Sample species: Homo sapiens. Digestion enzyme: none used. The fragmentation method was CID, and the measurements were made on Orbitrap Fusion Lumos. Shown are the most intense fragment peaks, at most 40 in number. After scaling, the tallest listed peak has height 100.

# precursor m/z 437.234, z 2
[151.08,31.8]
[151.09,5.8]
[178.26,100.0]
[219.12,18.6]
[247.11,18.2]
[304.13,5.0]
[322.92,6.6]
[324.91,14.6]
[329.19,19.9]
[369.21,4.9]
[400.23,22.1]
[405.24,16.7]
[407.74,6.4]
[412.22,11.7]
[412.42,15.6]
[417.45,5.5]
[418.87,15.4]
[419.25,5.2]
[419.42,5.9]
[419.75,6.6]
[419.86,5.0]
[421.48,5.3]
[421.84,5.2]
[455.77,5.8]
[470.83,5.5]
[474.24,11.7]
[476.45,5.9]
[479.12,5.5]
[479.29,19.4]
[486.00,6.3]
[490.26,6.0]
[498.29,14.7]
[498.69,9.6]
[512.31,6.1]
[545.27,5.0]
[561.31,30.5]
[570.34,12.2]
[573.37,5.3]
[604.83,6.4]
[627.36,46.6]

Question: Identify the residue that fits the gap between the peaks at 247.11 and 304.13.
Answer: The residue mass of glycine (G) is 57.02, which matches the gap of 57.02.

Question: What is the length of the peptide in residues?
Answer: Length: 9 residues.

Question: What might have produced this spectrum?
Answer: M[Oxidation]VGGLAPGR
Confidence: 99%

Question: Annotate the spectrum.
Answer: 219.12: a2, 247.11: b2, 304.13: b3, 329.19: y3, 400.23: y4, 405.24: parent-64^2, 474.24: b5, 545.27: b6, 570.34: y6, 627.36: y7

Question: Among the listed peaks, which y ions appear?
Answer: y3, y4, y6 and y7.

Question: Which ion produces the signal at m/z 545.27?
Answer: m/z 545.27 is assigned as b6, that is, the first 6 residues (MVGGLA), charge 1+.

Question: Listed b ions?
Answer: b2, b3, b5 and b6.

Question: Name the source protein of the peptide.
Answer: Glial fibrillary acidic protein (GFAP, P14136), residues 21 to 29.